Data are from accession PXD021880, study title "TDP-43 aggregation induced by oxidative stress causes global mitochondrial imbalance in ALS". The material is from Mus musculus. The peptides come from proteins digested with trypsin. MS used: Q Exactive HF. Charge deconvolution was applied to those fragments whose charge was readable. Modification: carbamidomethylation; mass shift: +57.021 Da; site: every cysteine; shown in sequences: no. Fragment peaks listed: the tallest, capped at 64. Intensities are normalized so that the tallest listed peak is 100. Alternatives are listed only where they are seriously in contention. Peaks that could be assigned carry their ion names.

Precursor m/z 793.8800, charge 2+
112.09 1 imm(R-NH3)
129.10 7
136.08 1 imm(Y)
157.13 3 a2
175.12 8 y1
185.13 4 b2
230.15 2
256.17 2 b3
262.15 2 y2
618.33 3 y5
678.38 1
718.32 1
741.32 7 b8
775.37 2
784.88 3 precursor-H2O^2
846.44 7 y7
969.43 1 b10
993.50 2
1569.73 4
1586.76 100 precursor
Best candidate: ALAAGGYDVEKNNSR with a sodium ion in place of a proton (+21.982 Da); the site is not settled
Confidence in the match: 40%
Precursor neutral mass: 1585.745 Da